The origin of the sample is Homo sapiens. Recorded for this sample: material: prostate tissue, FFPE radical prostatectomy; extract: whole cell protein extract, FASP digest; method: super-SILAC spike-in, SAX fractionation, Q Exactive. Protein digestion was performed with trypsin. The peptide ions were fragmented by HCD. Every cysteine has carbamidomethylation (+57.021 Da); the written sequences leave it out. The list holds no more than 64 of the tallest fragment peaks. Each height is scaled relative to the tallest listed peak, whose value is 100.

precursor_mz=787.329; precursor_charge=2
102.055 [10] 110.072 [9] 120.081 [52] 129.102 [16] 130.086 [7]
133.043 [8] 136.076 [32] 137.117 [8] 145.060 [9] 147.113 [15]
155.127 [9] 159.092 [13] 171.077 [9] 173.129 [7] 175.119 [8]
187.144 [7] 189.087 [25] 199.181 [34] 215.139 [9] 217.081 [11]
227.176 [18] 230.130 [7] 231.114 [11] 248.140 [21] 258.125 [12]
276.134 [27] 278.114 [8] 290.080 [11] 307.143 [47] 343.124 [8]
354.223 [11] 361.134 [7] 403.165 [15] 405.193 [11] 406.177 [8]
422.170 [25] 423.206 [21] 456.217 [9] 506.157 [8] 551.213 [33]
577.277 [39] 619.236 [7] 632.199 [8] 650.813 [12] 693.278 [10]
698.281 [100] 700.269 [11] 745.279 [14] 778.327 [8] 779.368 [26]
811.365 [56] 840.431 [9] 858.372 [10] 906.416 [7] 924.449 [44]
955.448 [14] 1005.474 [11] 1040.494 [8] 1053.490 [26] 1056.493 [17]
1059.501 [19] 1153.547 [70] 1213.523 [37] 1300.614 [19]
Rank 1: GSN(deam)TCELIFEDCK
Confidence: high
Other candidates: n/a
Modified residues: deamidation on N3
Source protein: Isovaleryl-CoA dehydrogenase, mitochondrial (IVD, P26440)
Measured neutral mass: 1572.643 Da
Peak labels: y1 at 147.113; y2 at 307.143; y3 at 422.170; y4 at 551.213; y5 at 698.281; y6 at 811.365; y7 at 924.449; y8 at 1053.490; y9 at 1213.523; b2 at 145.060; b4 at 361.134; y1-H2O at 129.102; y1-NH3 at 130.086; b4-H2O at 343.124; b6-H2O at 632.199; b7-H2O at 745.279; b8-H2O at 858.372; precursor-H2O++ at 778.327; N(deam)T-CO internal at 189.087; LI-CO internal at 199.181; N(deam)T internal at 217.081; LI internal at 227.176; CE internal at 290.080; CEL internal at 403.165; N(deam)TCE internal at 506.157; imm E at 102.055; imm F at 120.081; imm C(cam) at 133.043